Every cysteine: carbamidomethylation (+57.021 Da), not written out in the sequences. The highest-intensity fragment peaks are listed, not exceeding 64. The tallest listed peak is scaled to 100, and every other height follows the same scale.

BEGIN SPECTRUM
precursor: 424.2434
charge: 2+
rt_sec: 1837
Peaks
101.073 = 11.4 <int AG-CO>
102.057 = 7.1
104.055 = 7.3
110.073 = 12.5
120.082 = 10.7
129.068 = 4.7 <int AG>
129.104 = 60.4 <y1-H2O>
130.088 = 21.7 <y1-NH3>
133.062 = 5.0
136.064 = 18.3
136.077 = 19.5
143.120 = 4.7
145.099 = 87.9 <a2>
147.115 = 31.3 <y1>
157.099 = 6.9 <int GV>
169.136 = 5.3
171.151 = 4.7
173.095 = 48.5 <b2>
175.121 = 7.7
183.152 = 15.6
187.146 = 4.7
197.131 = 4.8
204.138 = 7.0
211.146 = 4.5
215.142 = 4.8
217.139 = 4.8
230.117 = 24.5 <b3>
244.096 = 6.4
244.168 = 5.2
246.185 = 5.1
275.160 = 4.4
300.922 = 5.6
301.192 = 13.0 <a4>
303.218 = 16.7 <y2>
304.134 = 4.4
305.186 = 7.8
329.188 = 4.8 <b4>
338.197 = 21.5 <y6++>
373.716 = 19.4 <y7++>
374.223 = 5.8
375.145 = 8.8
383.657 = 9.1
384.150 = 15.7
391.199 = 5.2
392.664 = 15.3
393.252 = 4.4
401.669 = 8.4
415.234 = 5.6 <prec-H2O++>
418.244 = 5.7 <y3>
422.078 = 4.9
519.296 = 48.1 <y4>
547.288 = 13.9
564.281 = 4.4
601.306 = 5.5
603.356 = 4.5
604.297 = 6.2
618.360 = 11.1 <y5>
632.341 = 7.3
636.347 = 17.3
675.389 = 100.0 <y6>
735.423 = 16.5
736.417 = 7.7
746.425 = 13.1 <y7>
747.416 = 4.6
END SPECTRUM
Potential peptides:
  TAGVTDRK (99%)
Chemical formula: C34H62N12O13; Explained intensity: 61%; Bonds covered: 7 of 7; Observed mass: 846.472 Da; Residues the ladder does not order: none

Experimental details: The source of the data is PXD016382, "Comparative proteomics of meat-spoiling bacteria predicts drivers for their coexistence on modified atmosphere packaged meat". The sample: material: bacterial cells; medium: meat simulation medium; time: exponential growth phase. Digested with trypsin. Peptides were fragmented with HCD and the spectra were recorded on Q Exactive HF-X.